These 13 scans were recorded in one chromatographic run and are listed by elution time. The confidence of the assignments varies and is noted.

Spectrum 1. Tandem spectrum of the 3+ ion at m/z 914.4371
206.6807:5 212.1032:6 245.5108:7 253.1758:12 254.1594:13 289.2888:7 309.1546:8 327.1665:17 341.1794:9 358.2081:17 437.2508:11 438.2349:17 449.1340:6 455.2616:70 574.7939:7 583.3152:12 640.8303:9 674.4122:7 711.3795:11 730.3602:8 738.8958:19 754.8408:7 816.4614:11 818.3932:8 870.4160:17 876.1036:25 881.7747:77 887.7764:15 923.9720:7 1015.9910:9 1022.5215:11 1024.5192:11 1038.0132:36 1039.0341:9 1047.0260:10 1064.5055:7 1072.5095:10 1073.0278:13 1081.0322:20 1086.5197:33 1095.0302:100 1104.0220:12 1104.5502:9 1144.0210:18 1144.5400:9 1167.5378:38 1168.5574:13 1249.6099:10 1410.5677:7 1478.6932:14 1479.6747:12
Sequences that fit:
- RPNKQEESES(ph)PVDRPLTENPPNK [70%]
- RPNKQEES(ph)ESPVDRPLTENPPNK [15%]
These differ only in where the modification sits.
Fragment assignments (top candidate): 212.1032 -> internal PN, 254.1594 -> b2, 309.1546 -> internal NPP, 341.1794 -> y3-NH3, 358.2081 -> y3, 437.2508 -> y4-H2O, 438.2349 -> y4-NH3, 455.2616 -> y4, 583.3152 -> y10++, 640.8303 -> y11++, 738.8958 -> y13++, 881.7747 -> p-H3PO4+++, 1038.0132 -> b18-H3PO4++, 1095.0302 -> b19-H3PO4++, 1144.0210 -> b19++, 1167.5378 -> b10-H3PO4, 1478.6932 -> b13-H3PO4

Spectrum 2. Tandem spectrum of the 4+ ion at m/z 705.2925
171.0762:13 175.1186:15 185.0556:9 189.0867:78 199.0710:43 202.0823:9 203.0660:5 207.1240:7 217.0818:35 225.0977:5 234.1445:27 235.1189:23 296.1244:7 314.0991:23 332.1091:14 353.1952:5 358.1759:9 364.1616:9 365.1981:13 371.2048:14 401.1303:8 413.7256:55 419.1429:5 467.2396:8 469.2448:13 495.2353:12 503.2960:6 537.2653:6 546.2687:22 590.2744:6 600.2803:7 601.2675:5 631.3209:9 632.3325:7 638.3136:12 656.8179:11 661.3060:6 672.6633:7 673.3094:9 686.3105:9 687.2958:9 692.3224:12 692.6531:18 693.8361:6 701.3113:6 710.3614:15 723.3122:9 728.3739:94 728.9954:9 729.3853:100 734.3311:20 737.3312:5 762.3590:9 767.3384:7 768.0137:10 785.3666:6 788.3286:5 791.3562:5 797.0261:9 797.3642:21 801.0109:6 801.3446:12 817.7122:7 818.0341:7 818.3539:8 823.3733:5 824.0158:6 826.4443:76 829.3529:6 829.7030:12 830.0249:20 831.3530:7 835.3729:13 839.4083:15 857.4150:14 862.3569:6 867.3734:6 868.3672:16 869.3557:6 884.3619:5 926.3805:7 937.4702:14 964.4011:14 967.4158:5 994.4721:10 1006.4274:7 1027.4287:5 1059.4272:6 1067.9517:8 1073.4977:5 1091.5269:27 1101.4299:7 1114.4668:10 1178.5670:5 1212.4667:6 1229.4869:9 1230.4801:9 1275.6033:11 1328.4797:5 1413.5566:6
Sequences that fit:
- DTDSTGS(ph)PDRDGMQPSPHEPPYHSK [95%]
Fragment assignments: 189.0867 -> a2, 199.0710 -> b2-H2O, 217.0818 -> b2, 234.1445 -> y2, 314.0991 -> b3-H2O, 332.1091 -> b3, 353.1952 -> y3-H2O, 358.1759 -> internal PPY, 364.1616 -> internal PHE, 371.2048 -> y3, 401.1303 -> b4-H2O, 419.1429 -> b4, 495.2353 -> internal PPYH, 537.2653 -> y9-H2O++, 546.2687 -> y9++, 631.3209 -> y5, 638.3136 -> y11++, 692.3224 -> y18+++, 692.6531 -> y18+++ 13C, 693.8361 -> y12-NH3++, 710.3614 -> y6-H2O, 728.3739 -> y6, 839.4083 -> y7-H2O, 857.4150 -> y7, 994.4721 -> y8, 1091.5269 -> y9, 1178.5670 -> y10, 1275.6033 -> y11

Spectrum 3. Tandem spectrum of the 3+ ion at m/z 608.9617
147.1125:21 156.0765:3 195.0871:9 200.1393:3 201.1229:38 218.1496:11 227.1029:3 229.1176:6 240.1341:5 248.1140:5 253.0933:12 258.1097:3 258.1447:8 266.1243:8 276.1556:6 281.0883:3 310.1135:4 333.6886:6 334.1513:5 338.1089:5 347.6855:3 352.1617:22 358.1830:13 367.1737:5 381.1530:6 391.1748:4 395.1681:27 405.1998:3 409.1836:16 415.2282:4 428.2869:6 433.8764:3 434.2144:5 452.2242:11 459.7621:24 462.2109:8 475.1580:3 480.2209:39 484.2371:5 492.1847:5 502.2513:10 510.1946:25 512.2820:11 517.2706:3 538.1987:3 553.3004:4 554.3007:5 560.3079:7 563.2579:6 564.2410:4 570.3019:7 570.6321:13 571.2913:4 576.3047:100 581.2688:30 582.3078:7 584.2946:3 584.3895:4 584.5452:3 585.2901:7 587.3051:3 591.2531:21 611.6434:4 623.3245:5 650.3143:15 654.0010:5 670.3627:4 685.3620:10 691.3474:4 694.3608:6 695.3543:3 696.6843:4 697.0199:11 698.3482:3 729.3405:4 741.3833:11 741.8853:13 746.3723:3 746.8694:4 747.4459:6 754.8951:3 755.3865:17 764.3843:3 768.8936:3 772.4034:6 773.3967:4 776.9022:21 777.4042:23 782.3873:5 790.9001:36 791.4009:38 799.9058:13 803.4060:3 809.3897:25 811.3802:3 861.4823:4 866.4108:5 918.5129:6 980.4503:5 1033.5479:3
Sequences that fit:
- SNRPVS(ph)ADGNYRPLAK [99%]
Fragment assignments: 147.1125 -> y1, 200.1393 -> y2-H2O, 201.1229 -> y2-NH3, 218.1496 -> y2, 338.1089 -> internal VS(ph)A, 347.6855 -> b7-H3PO4++, 358.1830 -> b3, 405.1998 -> b8-H3PO4++, 428.2869 -> y4, 434.2144 -> internal NYR, 459.7621 -> y8++, 517.2706 -> y9++, 554.3007 -> b5, 576.3047 -> p-H3PO4+++, 584.3895 -> y5, 587.3051 -> y11-H3PO4++, 623.3245 -> b6-H3PO4, 650.3143 -> b12-H3PO4++, 685.3620 -> y13-H3PO4++, 694.3608 -> b7-H3PO4, 747.4459 -> y6, 755.3865 -> b14-H3PO4++, 790.9001 -> b15-H3PO4++, 791.4009 -> b15-H3PO4++ 13C, 803.4060 -> y14-H2O++, 809.3897 -> b8-H3PO4, 861.4823 -> y7, 866.4108 -> b9-H3PO4, 918.5129 -> y8, 980.4503 -> b10-H3PO4, 1033.5479 -> y9

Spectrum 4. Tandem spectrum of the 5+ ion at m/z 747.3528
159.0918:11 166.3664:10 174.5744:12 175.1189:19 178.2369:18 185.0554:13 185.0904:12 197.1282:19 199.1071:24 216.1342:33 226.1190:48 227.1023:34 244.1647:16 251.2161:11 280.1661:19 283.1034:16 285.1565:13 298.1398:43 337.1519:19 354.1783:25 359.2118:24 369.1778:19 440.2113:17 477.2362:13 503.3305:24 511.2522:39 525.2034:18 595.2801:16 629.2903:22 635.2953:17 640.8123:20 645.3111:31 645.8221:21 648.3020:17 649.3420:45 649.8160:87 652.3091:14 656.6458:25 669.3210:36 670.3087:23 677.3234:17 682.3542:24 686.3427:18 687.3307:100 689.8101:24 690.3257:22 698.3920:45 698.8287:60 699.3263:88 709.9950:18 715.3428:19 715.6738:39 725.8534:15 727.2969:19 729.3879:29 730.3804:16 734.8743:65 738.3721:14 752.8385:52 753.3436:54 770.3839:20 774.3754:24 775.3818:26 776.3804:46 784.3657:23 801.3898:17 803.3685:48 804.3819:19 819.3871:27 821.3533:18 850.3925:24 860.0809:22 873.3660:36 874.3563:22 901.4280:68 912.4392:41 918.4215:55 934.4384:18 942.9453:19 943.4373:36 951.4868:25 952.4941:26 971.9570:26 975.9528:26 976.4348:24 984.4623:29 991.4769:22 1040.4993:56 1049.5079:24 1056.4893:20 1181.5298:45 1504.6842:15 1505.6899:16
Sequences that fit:
- KAQEETPQQPEAAAAVTT(ph)PVTPAGHSHPETNSNEK [85%]
- something unlisted [15%]
Fragment assignments: 226.1190 -> internal PAG, 285.1565 -> internal AAAA, 298.1398 -> internal PEA, 354.1783 -> internal PQQ, 369.1778 -> internal PEAA, 440.2113 -> b4-NH3, 477.2362 -> y4, 511.2522 -> internal PEAAAA, 669.3210 -> b12++, 670.3087 -> b6-NH3, 687.3307 -> b6, 752.8385 -> y14++, 753.3436 -> y14++ 13C, 803.3685 -> y15++, 821.3533 -> y7, 901.4280 -> y17++, 912.4392 -> b8, 918.4215 -> y8, 942.9453 -> y18-H3PO4++, 1040.4993 -> b9, 1504.6842 -> y14, 1505.6899 -> y14 13C

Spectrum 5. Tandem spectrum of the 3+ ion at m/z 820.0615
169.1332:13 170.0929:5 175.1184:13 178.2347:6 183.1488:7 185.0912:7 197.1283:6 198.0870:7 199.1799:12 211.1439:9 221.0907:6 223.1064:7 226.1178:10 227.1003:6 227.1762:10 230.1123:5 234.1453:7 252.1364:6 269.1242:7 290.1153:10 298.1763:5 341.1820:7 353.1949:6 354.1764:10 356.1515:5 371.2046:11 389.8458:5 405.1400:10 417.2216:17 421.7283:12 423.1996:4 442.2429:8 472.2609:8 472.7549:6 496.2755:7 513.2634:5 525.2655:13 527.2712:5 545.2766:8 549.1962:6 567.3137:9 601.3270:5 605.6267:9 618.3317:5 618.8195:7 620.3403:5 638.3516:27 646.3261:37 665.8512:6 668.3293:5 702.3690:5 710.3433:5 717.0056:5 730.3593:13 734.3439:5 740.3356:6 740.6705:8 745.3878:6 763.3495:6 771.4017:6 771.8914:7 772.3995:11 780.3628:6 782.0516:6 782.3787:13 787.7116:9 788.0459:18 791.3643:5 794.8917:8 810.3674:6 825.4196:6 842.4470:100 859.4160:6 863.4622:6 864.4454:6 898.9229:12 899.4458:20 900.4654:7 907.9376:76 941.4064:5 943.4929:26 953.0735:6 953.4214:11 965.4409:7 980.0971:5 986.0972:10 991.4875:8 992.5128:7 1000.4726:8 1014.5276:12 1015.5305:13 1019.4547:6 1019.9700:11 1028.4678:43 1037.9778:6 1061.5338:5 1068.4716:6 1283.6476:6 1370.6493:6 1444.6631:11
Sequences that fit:
- LPSPTAAPQQSAS(ph)QATPVTQGQGR [60%]
- LPSPTAAPQQS(ph)ASQATPVTQGQGR [40%]
These differ only in where the modification sits.
Fragment assignments (top candidate): 175.1184 -> y1, 183.1488 -> a2, 211.1439 -> b2, 298.1763 -> b3, 341.1820 -> internal PTAA, 354.1764 -> internal PQQ, 417.2216 -> y4, 421.7283 -> y8++, 496.2755 -> b5, 525.2655 -> internal PSPTAA, 545.2766 -> y5, 567.3137 -> b6, 620.3403 -> b7-H2O, 638.3516 -> b7, 646.3261 -> y6, 734.3439 -> y14++, 745.3878 -> y7, 825.4196 -> y8-NH3, 842.4470 -> y8, 863.4622 -> b9, 943.4929 -> y9, 1014.5276 -> y10, 1015.5305 -> y10 13C, 1061.5338 -> b11-NH3, 1444.6631 -> b14

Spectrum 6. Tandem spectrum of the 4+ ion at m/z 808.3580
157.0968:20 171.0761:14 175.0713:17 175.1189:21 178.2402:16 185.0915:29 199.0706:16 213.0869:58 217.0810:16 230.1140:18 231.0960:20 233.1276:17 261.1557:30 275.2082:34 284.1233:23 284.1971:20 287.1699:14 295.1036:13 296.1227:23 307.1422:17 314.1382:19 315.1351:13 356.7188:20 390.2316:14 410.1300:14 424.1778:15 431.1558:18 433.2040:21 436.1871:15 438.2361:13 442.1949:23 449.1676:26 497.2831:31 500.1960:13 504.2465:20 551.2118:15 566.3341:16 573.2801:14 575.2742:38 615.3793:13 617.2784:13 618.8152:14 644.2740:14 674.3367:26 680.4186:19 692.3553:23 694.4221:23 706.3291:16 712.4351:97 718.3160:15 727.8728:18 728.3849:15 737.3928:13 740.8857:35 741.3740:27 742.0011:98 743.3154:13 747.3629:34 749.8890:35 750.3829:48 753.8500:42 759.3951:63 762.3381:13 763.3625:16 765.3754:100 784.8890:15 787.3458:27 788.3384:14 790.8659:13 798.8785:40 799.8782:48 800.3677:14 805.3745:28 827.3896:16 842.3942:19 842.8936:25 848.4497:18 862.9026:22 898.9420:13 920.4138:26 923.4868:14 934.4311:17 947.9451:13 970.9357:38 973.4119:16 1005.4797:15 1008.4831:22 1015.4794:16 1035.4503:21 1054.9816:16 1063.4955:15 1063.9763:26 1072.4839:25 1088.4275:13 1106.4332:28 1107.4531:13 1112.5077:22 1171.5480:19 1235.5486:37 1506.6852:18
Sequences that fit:
- GGSLGC(cam)QTETDPDTQSPPY(ph)MGATSPPKDKK [80%]
- GGSLGC(cam)QTETDPDTQSPPYMGATS(ph)PPKDKK [5%]
- something unlisted [15%]
These differ only in where the modification sits.
Fragment assignments (top candidate): 275.2082 -> y2, 356.7188 -> y6++, 390.2316 -> y3, 615.3793 -> y5, 694.4221 -> y6-H2O, 712.4351 -> y6, 743.3154 -> b8-H2O, 798.8785 -> y14++, 842.3942 -> y15++, 842.8936 -> y15++ 13C, 947.9451 -> y17-H2O++, 973.4119 -> b10-H2O, 1088.4275 -> b11-H2O, 1106.4332 -> b11, 1235.5486 -> y22++
Apparently also in the isolation window: DSPGETDAFGNSEGKEMVAAGDNK/3 at m/z 809.36, with 261.1557 -> y2, 433.2040 -> y4, 575.2742 -> y6, 934.4311 -> y9, 1506.6852 -> y15

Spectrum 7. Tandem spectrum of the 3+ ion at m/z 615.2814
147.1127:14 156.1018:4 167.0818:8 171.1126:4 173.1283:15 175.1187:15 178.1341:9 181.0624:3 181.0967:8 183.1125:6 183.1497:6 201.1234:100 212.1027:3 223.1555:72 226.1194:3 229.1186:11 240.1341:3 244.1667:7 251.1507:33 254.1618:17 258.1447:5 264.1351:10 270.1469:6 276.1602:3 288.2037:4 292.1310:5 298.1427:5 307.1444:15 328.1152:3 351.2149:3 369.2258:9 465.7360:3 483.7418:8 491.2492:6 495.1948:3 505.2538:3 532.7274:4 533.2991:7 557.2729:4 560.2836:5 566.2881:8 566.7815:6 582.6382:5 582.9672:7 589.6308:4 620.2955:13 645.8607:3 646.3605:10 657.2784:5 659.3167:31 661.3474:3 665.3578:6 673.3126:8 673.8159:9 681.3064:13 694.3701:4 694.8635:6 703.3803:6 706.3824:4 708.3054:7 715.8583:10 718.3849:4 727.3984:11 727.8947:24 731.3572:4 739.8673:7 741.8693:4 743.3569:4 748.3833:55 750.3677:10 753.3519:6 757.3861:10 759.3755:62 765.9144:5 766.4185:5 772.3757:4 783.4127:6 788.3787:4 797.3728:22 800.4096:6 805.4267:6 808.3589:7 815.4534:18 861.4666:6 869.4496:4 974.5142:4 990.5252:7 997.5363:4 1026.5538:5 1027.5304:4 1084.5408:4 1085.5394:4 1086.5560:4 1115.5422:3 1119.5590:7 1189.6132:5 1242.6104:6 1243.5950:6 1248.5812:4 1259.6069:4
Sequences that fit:
- DISIS(ph)EEEIKESQEK [99%]
Fragment assignments: 147.1127 -> y1, 201.1234 -> a2, 229.1186 -> b2, 258.1447 -> y2-H2O, 276.1602 -> y2, 298.1427 -> b3-H2O, 491.2492 -> y4, 560.2836 -> y9++, 620.2955 -> y5, 659.3167 -> y11-H3PO4++, 708.3054 -> y11++, 715.8583 -> y12-H3PO4++, 731.3572 -> y6-NH3, 748.3833 -> y6, 759.3755 -> y13-H3PO4++, 808.3589 -> y13++, 861.4666 -> y7, 990.5252 -> y8, 1119.5590 -> y9, 1248.5812 -> y10

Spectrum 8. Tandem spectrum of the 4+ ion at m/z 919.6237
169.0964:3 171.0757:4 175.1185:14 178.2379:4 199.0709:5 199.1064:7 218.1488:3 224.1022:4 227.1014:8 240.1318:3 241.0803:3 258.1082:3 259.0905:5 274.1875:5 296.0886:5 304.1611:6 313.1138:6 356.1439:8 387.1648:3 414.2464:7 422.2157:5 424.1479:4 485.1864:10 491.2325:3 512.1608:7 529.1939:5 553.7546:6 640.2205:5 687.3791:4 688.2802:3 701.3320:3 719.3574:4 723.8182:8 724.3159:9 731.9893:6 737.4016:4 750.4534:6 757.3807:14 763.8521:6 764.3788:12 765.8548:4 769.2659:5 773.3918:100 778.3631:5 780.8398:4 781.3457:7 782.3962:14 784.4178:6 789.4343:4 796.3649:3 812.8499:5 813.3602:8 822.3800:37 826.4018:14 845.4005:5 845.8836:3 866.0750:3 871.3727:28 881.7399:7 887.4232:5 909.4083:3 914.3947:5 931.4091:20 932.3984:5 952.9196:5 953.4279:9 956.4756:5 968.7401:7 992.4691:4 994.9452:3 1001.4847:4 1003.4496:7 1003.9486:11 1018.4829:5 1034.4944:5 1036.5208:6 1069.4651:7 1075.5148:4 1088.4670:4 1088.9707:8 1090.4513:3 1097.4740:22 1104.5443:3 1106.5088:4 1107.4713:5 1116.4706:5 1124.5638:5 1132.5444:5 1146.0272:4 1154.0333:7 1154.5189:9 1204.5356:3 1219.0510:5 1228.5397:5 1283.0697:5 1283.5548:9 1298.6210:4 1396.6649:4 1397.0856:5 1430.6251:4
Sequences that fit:
- ES(ph)ESDQEPEEEIGMTSEKNPQDEQERMEER [55%]
- ESES(ph)DQEPEEEIGMTSEKNPQDEQERMEER [35%]
These differ only in where the modification sits.
Fragment assignments (top candidate): 175.1185 -> y1, 199.0709 -> b2-H3PO4, 304.1611 -> y2, 553.7546 -> y8++, 723.8182 -> y11++, 724.3159 -> y11++ 13C, 731.9893 -> y18+++, 780.8398 -> y12++, 909.4083 -> y14++, 952.9196 -> y15++, 953.4279 -> y15++ 13C, 994.9452 -> y16-NH3++, 1003.4496 -> y16++, 1003.9486 -> y16++ 13C, 1088.4670 -> y8-H2O, 1088.9707 -> y18-NH3++, 1097.4740 -> y18++, 1106.5088 -> y8, 1154.0333 -> y19++, 1283.0697 -> y21++

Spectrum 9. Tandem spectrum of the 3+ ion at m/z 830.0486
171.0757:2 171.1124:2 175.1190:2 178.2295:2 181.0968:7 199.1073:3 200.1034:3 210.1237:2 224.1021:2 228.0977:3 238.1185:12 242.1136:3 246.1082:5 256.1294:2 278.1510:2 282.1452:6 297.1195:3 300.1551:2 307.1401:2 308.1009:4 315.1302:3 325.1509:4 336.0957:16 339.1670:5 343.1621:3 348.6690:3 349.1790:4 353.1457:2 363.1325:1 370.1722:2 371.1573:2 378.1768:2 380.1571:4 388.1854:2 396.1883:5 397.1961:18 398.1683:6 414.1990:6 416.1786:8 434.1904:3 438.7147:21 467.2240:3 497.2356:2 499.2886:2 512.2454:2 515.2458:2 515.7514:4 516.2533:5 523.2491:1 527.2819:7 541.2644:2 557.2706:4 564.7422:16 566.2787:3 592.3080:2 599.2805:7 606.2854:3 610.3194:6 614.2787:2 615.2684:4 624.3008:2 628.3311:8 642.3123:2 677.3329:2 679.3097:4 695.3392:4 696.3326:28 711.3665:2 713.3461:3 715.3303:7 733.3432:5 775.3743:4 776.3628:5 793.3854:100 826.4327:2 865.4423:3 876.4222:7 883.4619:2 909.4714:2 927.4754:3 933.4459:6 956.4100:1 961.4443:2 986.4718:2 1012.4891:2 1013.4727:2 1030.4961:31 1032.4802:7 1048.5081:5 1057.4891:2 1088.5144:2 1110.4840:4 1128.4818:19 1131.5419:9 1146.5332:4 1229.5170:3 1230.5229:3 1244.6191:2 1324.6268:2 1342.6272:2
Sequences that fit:
- SGTSTPTTPGSTAITPGT(ph)PPSYSSR [99%]
Fragment assignments: 171.1124 -> internal TP-CO, 175.1190 -> y1, 181.0968 -> internal TP-H2O, 199.1073 -> internal TP, 224.1021 -> internal PGS-H2O, 228.0977 -> b3-H2O, 238.1185 -> internal TPG-H2O, 242.1136 -> internal PGS, 246.1082 -> b3, 256.1294 -> internal TPG, 282.1452 -> internal PPS, 300.1551 -> internal TPT, 315.1302 -> b4-H2O, 336.0957 -> internal PGT(ph), 343.1621 -> internal TPGS, 348.6690 -> y6++, 349.1790 -> y3, 388.1854 -> y7-H2O++, 397.1961 -> y7++, 414.1990 -> internal PGSTA, 416.1786 -> b5-H2O, 434.1904 -> b5, 438.7147 -> y8-H3PO4++, 467.2240 -> y9-H3PO4++, 512.2454 -> y4, 515.7514 -> y10-H3PO4++, 516.2533 -> y10-H3PO4++ 13C, 527.2819 -> internal PGSTAI, 541.2644 -> internal PTTPGS, 564.7422 -> y10++, 566.2787 -> y11-H3PO4++, 599.2805 -> y5, 614.2787 -> b7-H2O, 615.2684 -> y11++, 679.3097 -> y6-NH3, 696.3326 -> y6, 715.3303 -> b8-H2O, 733.3432 -> b8, 775.3743 -> y7-H2O, 776.3628 -> y7-NH3, 793.3854 -> y7, 876.4222 -> y8-H3PO4, 933.4459 -> y9-H3PO4, 1030.4961 -> y10-H3PO4, 1057.4891 -> b12-H2O, 1128.4818 -> y10, 1131.5419 -> y11-H3PO4, 1146.5332 -> b13, 1229.5170 -> y11, 1230.5229 -> y11 13C, 1244.6191 -> y12-H3PO4, 1342.6272 -> y12

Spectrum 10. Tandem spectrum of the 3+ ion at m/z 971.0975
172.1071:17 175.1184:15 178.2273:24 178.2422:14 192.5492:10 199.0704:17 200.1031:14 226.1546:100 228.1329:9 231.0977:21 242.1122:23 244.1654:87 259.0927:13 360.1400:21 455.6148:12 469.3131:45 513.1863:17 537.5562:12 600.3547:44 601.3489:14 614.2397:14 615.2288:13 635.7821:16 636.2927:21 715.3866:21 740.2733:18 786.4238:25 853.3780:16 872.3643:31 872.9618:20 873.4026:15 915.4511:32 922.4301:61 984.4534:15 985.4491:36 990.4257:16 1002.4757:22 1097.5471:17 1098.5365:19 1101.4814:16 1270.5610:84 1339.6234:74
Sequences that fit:
- QADSETKEIITEEPS(ph)EEEADMPKPK [90%]
Fragment assignments: 172.1071 -> a2, 200.1031 -> b2, 226.1546 -> y2-H2O, 231.0977 -> internal ET, 244.1654 -> y2, 259.0927 -> internal EE, 360.1400 -> internal TEE, 469.3131 -> y4, 600.3547 -> y5, 614.2397 -> b6-H2O, 615.2288 -> b6-NH3, 715.3866 -> y6, 786.4238 -> y7, 872.3643 -> b8-NH3, 985.4491 -> b9-NH3, 1002.4757 -> b9, 1097.5471 -> b10-H2O, 1098.5365 -> b10-NH3, 1339.6234 -> y12-H3PO4

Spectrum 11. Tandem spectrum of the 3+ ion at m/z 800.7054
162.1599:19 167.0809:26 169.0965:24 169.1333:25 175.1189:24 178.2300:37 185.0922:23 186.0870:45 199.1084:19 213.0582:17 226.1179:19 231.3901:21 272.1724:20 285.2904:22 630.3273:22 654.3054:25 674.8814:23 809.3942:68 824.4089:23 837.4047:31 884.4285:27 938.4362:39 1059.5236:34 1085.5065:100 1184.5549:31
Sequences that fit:
- GQTTGKGPPQS(ph)PVFEGVYNNSR [85%]
- something unlisted [15%]
Fragment assignments: 175.1189 -> y1, 186.0870 -> b2, 226.1179 -> internal PQ, 630.3273 -> b7, 809.3942 -> y7, 938.4362 -> y8, 1085.5065 -> y9, 1184.5549 -> y10

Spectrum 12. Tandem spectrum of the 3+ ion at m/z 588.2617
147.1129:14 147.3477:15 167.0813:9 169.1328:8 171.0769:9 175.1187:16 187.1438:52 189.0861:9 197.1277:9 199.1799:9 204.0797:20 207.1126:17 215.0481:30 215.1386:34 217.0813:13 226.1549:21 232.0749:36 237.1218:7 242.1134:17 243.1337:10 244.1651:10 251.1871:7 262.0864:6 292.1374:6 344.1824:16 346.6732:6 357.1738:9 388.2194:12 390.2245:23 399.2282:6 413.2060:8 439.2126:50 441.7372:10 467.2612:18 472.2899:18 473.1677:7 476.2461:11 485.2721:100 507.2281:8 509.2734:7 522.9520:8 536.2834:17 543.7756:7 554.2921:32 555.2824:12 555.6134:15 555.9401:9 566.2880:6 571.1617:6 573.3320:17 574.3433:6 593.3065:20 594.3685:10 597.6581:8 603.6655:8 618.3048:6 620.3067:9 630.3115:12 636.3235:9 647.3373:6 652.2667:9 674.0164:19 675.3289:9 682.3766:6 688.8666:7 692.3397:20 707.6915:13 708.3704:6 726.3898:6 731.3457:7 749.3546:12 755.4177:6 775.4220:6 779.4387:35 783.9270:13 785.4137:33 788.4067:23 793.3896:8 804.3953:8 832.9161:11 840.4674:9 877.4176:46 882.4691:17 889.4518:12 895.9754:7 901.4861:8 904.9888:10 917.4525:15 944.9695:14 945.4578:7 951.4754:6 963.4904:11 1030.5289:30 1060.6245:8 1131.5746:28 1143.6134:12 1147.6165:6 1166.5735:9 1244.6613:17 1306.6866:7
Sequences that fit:
- FSTYSQS(ph)PPDTPSLR [80%]
- something unlisted [20%]
Fragment assignments: 175.1187 -> y1, 207.1126 -> a2, 441.7372 -> y8++, 472.2899 -> y4, 476.2461 -> y9-H3PO4++, 573.3320 -> y5, 785.4137 -> y7, 882.4691 -> y8, 1166.5735 -> y11-H3PO4

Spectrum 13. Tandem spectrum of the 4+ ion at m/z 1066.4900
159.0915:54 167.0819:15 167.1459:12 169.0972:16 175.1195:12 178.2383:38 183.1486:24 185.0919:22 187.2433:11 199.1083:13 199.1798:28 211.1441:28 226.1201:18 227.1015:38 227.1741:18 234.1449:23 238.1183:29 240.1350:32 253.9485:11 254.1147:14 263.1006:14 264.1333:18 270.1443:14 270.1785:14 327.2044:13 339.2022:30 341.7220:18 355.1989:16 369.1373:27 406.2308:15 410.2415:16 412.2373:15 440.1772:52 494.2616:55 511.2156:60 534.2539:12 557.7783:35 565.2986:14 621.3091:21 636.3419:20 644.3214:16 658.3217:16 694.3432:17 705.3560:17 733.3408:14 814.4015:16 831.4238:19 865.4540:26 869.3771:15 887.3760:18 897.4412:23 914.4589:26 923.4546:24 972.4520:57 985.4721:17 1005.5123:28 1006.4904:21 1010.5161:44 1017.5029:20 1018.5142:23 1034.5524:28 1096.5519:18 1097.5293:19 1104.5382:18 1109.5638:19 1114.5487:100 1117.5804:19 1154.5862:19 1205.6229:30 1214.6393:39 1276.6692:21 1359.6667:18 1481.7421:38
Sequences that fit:
- LLPEPLQASLWS(ph)PSAVC(cam)GMTTPPTS(ph)PGNVPADLSHPYSK [30%]
- LLPEPLQAS(ph)LWSPSAVC(cam)GMTTPPTS(ph)PGNVPADLSHPYSK [15%]
- something unlisted [55%]
These differ only in where the modification sits.
Fragment assignments (top candidate): 159.0915 -> immonium W, 199.1083 -> y3++, 199.1798 -> a2, 227.1741 -> b2, 234.1449 -> y2, 339.2022 -> internal PLQ, 355.1989 -> internal PSAV, 410.2415 -> internal PLQA, 494.2616 -> y4, 557.7783 -> y10++, 565.2986 -> internal PEPLQ, 814.4015 -> y7-NH3, 831.4238 -> y7, 923.4546 -> y18-H3PO4++, 972.4520 -> y18++, 1017.5029 -> y9, 1018.5142 -> y9 13C, 1096.5519 -> y10-H2O, 1097.5293 -> y10-NH3, 1114.5487 -> y10, 1481.7421 -> y14

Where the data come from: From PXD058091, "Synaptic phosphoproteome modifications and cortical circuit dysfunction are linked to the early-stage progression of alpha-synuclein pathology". Material from Mus musculus was analysed. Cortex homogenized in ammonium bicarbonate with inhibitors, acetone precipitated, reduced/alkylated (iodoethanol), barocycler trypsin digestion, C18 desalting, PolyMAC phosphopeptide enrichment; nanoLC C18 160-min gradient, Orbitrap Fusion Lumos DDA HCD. The digesting enzyme was trypsin. How were the spectra acquired? On Orbitrap Fusion Lumos, using HCD.